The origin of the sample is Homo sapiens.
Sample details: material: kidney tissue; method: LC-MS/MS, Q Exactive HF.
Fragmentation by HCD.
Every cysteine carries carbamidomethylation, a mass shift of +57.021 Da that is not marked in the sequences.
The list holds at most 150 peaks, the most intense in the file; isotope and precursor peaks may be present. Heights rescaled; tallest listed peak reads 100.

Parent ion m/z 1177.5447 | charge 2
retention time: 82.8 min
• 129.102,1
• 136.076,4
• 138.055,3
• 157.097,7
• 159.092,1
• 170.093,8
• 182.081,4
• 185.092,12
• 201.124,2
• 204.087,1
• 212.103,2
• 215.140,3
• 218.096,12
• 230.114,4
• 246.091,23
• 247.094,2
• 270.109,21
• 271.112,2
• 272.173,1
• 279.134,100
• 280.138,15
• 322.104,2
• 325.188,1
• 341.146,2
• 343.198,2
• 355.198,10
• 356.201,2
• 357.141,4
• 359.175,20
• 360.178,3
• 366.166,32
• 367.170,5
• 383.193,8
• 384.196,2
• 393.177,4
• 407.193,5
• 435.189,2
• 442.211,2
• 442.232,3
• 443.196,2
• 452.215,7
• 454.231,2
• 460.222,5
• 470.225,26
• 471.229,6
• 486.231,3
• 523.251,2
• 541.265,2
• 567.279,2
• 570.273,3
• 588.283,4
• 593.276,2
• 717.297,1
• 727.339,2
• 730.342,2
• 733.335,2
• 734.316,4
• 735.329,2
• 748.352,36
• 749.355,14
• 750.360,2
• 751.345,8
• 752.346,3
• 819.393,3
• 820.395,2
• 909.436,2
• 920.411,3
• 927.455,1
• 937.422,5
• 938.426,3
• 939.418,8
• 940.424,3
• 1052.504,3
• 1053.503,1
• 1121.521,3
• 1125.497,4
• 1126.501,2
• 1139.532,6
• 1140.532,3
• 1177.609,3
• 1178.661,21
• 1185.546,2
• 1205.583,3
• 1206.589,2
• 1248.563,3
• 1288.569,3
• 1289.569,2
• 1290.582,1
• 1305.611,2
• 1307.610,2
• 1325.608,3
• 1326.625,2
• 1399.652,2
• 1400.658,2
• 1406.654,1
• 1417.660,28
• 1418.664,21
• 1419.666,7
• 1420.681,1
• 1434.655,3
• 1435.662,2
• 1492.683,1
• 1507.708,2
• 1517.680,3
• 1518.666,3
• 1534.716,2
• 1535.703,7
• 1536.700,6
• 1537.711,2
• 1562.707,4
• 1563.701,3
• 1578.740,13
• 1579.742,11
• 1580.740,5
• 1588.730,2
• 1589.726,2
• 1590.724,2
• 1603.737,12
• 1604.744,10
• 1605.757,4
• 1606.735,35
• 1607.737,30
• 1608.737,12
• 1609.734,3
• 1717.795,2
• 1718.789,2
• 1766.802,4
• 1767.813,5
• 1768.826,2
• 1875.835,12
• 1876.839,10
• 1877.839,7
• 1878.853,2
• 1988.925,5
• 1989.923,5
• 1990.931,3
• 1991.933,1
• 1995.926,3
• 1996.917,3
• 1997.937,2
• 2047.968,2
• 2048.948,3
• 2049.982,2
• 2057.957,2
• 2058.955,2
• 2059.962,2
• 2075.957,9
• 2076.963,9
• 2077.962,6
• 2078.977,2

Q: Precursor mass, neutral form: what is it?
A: Result 2353.075 Da; calc: (m/z − 1.00728) × 2.

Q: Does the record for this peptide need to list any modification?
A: No modifications to list.

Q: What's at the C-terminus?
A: Tyrosine (Y).

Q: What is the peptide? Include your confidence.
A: NMITQYWPDRETAPGDISPY [99%]

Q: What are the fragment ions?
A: 136.076: imm(Y), 157.097: int. SP-CO, 159.092: imm(W), 182.081: y1, 185.092: int. SP, 201.124: int. IS, 212.103: int. TQ-H2O, 215.140: int. IT, 218.096: a2, 230.114: int. TQ, 246.091: b2, 247.094: b2 M+1, 270.109: int. PGD, 271.112: int. PGD M+1, 279.134: y2, 280.138: y2 M+1, 325.188: int. ITQ-H2O, 341.146: int. APGD, 343.198: int. ITQ, 359.175: b3, 360.178: b3 M+1, 366.166: y3, 367.170: y3 M+1, 383.193: int. PGDI, 384.196: int. PGDI M+1, 393.177: int. TQY, 442.211: b4-H2O, 443.196: b4-NH3, 460.222: b4, 470.225: int. PGDIS, 471.229: int. PGDIS M+1, 567.279: int. PGDISP, 570.273: b5-H2O, 588.283: b5, 730.342: y7-H2O, 733.335: b6-H2O, 734.316: b6-NH3, 748.352: y7, 749.355: y7 M+1, 750.360: y7 M+2, 751.345: b6, 752.346: b6 M+1, 819.393: y8, 820.395: y8 M+1, 909.436: a7, 937.422: b7, 938.426: b7 M+1, 939.418: y16-NH3^2, 1205.583: y11, 1206.589: y11 M+1, 1288.569: b10-NH3, 1289.569: b10-NH3 M+1, 1290.582: b10-NH3 M+2, 1305.611: b10, 1399.652: y13-H2O, 1400.658: y13-H2O M+1, 1406.654: a11, 1417.660: y13, 1418.664: y13 M+1, 1419.666: y13 M+2, 1420.681: y13 M+3, 1434.655: b11, 1435.662: b11 M+1, 1507.708: a12, 1517.680: b12-H2O, 1518.666: b12-NH3, 1535.703: b12, 1536.700: b12 M+1, 1537.711: b12 M+2, 1578.740: a13, 1579.742: a13 M+1, 1580.740: a13 M+2, 1588.730: b13-H2O, 1589.726: b13-H2O M+1, 1590.724: b13-H2O M+2, 1603.737: y14, 1604.744: y14 M+1, 1605.757: y14 M+2, 1606.735: b13, 1607.737: b13 M+1, 1608.737: b13 M+2, 1609.734: b13 M+3, 1766.802: y15, 1767.813: y15 M+1, 1768.826: y15 M+2, 1875.835: b16, 1876.839: b16 M+1, 1877.839: b16 M+2, 1878.853: b16 M+3, 1988.925: b17, 1989.923: b17 M+1, 1990.931: b17 M+2, 1991.933: b17 M+3, 1995.926: y17, 1996.917: y17 M+1, 1997.937: y17 M+2, 2047.968: a18, 2057.957: b18-H2O, 2058.955: b18-H2O M+1, 2059.962: b18-H2O M+2, 2075.957: b18, 2076.963: b18 M+1, 2077.962: b18 M+2, 2078.977: b18 M+3

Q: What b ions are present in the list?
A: b2, b3, b4, b5, b6, b7, b10, b11, b12, b13, b16, b17 and b18.